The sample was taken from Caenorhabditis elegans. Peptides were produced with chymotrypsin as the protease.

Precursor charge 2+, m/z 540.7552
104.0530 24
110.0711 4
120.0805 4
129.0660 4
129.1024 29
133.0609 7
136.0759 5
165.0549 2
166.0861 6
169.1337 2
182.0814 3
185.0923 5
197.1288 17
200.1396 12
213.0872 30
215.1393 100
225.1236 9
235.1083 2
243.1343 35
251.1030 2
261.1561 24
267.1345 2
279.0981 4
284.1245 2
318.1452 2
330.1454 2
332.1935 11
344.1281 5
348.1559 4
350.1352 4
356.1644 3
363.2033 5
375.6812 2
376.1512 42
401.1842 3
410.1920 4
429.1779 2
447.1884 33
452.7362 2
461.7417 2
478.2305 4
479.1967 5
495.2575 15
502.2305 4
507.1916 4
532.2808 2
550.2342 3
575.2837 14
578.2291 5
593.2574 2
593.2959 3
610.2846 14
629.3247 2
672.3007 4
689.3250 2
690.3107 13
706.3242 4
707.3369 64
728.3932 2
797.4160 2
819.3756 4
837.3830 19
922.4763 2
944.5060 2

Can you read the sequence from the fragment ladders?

Precursor neutral mass is 1079.496 Da (m/z 540.7552, charge state 2+).

y ladder as read from the C-terminus, with water plus a proton (19.018) as the base:
y1 133.0609: +114.0431 = N
y2 261.1561: +128.0952 = K
y3 332.1935: +71.0374 = A
y4 495.2575: +163.0640 = Y
y5 610.2846: +115.0271 = D
y6 707.3369: +97.0523 = P
How far from the last y ion to MH+? 373.17 = residues left unassigned

Sequence with mass gaps: [373.17]PDYAKN.

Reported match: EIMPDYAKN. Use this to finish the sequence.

373.17: EIM, 373.167 by calculation
Calculated mass 1079.496 Da; observed 1079.496 Da.

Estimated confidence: very high
Peak assignments: 133.0609 y1; 261.1561 y2; 332.1935 y3; 495.2575 y4; 610.2846 y5; 707.3369 y6; 243.1343 b2; 478.2305 y4-NH3; 593.2574 y5-NH3; 689.3250 y6-H2O; 690.3107 y6-NH3; 225.1236 b2-H2O; 356.1644 b3-H2O; 215.1393 a2; 185.0923 int(PD-CO); 200.1396 int(AK); 213.0872 int(PD); 235.1083 int(YA); 251.1030 int(DY-CO); 279.0981 int(DY); 344.1281 int(MPD); 350.1352 int(DYA); 363.2033 int(YAK); 376.1512 int(PDY); 447.1884 int(PDYA); 507.1916 int(MPDY); 575.2837 int(PDYAK); 104.0530 immonium M; 136.0759 immonium Y